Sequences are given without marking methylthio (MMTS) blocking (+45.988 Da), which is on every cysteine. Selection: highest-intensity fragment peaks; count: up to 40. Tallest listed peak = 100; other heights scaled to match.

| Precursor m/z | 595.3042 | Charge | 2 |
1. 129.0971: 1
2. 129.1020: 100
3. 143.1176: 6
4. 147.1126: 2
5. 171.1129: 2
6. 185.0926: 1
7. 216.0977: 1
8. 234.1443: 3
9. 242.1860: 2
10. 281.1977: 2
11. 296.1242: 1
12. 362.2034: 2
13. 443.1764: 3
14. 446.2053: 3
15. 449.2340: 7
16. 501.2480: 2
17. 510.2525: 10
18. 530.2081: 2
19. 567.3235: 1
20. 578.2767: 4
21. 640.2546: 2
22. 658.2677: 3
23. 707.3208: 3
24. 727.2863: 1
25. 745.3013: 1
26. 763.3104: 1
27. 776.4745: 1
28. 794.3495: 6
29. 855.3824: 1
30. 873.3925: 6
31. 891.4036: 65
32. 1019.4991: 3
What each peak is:
m/z 147.1126: y1 +K
m/z 234.1443: y2 +S
m/z 362.2034: y3 +Q
m/z 449.2340: y4 +S
m/z 578.2767: y5 +E
m/z 707.3208: y6 +E
m/z 794.3495: y7 +S
m/z 891.4036: y8 +P
m/z 446.2053: y8²⁺
m/z 1019.4991: y9 +K
m/z 510.2525: y9²⁺
m/z 171.1129: b2 +GL
m/z 129.1020: y1-H2O
m/z 873.3925: y8-H2O
m/z 501.2480: y9-H2O²⁺
m/z 281.1977: b3-H2O
m/z 143.1176: a2
m/z 185.0926: internal PS
m/z 216.0977: internal SQ
m/z 242.1860: internal LK
m/z 443.1764: internal PSEE
m/z 530.2081: internal PSEES
m/z 658.2677: internal PSEESQ
Shortlist: {"GLKPSEESQSK": "99%"}
Intensity explained: 95%; Protein: LysM domain-containing protein (AXG93_4448s1050, A0A176VD03); Position in protein: 1654-1664; Neutral mass: 1188.594 Da; Residues the ladder does not order: G1-L2

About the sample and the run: Derived from Marchantia polymorpha. Protease for the digest: trypsin. Which instrument and fragmentation? Orbitrap Exploris 480 and HCD.